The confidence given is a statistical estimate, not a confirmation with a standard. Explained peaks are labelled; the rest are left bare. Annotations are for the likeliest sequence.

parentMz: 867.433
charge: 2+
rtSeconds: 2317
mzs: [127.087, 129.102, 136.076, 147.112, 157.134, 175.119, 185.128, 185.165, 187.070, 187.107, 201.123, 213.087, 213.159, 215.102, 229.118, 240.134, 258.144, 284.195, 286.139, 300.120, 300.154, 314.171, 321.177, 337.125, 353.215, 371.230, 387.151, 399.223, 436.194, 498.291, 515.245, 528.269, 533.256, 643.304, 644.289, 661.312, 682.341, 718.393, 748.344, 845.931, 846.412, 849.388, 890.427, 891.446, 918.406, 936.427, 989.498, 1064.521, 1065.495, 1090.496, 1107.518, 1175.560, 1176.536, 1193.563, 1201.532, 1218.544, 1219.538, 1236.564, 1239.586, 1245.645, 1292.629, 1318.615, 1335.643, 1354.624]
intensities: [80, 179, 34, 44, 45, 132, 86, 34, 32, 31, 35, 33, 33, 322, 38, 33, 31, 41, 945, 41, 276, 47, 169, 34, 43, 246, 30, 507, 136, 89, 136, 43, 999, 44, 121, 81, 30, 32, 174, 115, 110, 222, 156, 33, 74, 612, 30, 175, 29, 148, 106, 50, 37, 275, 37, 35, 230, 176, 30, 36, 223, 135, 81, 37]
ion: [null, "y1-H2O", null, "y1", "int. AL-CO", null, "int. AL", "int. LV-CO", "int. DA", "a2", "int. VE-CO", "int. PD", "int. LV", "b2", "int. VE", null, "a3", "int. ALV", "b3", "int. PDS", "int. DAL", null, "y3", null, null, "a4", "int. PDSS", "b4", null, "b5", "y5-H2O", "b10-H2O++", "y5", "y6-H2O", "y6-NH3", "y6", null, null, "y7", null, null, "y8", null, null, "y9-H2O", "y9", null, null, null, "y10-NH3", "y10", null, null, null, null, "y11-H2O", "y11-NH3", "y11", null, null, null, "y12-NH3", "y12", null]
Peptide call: VDALVEK(carb)STSQPDSSK
Confidence in the match: 90%
Modified residues: carbamylation on K7
Molecular formula: C71H120N20O30
Calculated monoisotopic mass: 1732.8479 Da
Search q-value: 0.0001
Taxon: Dreissena polymorpha
Precursor neutral mass: 1732.851 Da
Residues the ladder does not order: V1-D2, P12-D13

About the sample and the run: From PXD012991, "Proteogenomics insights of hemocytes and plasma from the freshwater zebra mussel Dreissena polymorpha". Derived from Dreissena polymorpha. enzyme=trypsin. These spectra were measured on Q Exactive.